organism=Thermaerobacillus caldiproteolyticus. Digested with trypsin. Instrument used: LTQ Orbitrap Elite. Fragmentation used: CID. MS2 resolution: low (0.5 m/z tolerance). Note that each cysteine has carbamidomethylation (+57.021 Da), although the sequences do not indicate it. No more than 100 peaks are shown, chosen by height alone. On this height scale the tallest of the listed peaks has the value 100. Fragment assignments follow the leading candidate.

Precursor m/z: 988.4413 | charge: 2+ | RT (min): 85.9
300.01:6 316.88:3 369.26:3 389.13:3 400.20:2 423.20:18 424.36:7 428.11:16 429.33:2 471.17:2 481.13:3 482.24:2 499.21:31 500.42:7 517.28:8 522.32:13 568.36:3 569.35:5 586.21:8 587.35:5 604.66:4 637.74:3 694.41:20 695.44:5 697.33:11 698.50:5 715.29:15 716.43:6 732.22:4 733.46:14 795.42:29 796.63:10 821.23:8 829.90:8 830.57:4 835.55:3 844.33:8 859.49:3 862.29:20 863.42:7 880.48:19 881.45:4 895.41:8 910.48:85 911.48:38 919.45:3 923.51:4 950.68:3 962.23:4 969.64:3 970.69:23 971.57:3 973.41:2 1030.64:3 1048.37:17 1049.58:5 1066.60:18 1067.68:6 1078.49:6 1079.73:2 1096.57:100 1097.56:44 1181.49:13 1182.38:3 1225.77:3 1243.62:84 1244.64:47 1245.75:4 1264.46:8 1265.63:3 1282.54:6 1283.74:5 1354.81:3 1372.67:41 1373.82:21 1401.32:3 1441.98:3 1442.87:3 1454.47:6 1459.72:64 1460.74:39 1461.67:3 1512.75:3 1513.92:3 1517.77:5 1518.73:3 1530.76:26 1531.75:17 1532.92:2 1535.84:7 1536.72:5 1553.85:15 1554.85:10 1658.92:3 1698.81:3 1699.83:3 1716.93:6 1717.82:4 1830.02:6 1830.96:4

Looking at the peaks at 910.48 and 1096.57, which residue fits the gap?
Here the gap is 186.09, a match for tryptophan (W) with its residue mass of 186.08.

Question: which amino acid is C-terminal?
Lysine, written K.

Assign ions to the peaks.
y3 +YIK 423.20; y4 +V 522.32; y6 +GD 694.41; y7 +T 795.42; y8 +D 910.48; y9 +W 1096.57; y10 +F 1243.62; y11 +E 1372.67; y12 +S 1459.72; y13 +A 1530.76; y14 +Q 1658.92; y14(2+) 829.90; y15(2+) +M 895.41; b5 517.28; b7 +SE 733.46; b8 +F 880.48; b9 +W 1066.60; b10 +D 1181.49; b11 +T 1282.54; b13 +GD 1454.47; b14 +V 1553.85; y9-H2O 1078.49; y13-H2O 1512.75; b4-H2O 428.11; b5-H2O 499.21; b6-H2O 586.21; b7-H2O 715.29; b8-H2O 862.29; b9-H2O 1048.37; b11-H2O 1264.46; b15-H2O 1698.81; y6 13C 695.44; b8 13C 881.45; y8 13C 911.48; b9 13C 1067.68; y9 13C 1097.56; b10 13C 1182.38; y10 13C 1244.64; b11 13C 1283.74; y11 13C 1373.82; y12 13C 1460.74; y13-H2O 13C 1513.92; y13 13C 1531.75; b14 13C 1554.85

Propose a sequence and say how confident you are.
EGMQASEFWDTGDVYIK
Confidence: confident

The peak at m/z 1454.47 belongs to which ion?
m/z 1454.47 is assigned as b13, that is, the first 13 residues (EGMQASEFWDTGD), charge 1+.

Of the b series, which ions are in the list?
b5, b7, b8, b9, b10, b11, b13 and b14.

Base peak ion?
m/z 1096.57 is y9: the last 9 residues (WDTGDVYIK), charge 1+.